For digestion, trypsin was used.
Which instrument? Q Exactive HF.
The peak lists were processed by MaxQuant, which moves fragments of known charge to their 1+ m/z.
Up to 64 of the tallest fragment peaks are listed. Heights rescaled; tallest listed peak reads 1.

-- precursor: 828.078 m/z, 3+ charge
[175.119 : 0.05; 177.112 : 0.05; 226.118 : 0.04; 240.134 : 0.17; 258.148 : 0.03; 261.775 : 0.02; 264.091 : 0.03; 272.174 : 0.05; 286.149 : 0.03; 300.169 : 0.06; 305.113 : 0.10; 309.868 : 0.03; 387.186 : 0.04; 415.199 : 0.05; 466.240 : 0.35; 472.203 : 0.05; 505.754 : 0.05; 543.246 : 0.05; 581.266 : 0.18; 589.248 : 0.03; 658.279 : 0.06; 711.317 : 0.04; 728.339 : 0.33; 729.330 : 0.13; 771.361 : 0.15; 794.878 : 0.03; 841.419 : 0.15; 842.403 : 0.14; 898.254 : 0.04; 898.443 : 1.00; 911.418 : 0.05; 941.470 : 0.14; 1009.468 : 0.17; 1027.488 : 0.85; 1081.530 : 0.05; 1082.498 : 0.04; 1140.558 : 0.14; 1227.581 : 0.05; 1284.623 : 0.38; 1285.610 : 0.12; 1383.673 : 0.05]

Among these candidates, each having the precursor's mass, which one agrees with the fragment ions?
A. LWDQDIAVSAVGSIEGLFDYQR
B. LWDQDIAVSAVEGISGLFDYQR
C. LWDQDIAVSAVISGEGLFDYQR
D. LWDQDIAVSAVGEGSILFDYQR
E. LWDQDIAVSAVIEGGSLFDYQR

A fits best. b and y ions that find a matching peak: 18 for A, 15 for B, 16 for C, 15 for D and 14 for E.

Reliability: almost certain
Labelled peaks:
898.443,y7+
1027.488,y8+
1284.623,y11+
466.240,y3+
728.339,y5+
581.266,y4+
1009.468,y8-H2O+
771.361,b6+
841.419,y6+
1140.558,y9+
941.470,b8+
842.403,b7+
658.279,b5+
300.169,b2+
175.119,y1+
472.203,internal-DQDI
1227.581,y10+
272.174,a2+
415.199,b3+
1383.673,y12+
1081.530,b10-H2O+
543.246,b4+
387.186,internal-GSIE
711.317,y5-NH3+
1082.498,b10-NH3+
286.149,y2-NH3+